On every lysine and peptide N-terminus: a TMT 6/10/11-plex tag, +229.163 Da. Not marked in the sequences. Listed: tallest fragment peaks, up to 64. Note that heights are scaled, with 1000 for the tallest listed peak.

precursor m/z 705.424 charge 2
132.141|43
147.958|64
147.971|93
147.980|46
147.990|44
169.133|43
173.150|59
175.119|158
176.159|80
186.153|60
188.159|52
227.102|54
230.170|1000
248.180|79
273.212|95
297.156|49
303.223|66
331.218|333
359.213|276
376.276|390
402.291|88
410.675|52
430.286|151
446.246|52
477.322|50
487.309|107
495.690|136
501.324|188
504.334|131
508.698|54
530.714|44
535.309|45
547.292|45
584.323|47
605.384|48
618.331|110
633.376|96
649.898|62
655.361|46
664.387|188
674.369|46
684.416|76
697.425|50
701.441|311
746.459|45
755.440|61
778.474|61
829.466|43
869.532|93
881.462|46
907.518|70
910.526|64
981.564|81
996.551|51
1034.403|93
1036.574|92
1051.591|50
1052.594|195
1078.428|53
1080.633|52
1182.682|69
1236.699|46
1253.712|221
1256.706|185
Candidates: {"TVAYIEQK": "near certain, 99%"}
PTMs: only the fixed ones | Molecular formula: C59[13C]8H110N12[15N]2O18 | Share of listed intensity explained: 40% | Organism: Canis lupus
Matched peaks: 230.170 (tag ion) | 303.223 (a1) | 331.218 (b1) | 376.276 (y1) | 402.291 (a2) | 430.286 (b2) | 487.309 (y2-NH3) | 501.324 (b3) | 504.334 (y2) | 633.376 (y3) | 664.387 (b4) | 746.459 (y4)

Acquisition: The specimen is from Canis lupus familiaris. The sample: strain: MDCK-II. Proteolytic enzyme: trypsin. Spectra from Orbitrap Fusion Lumos.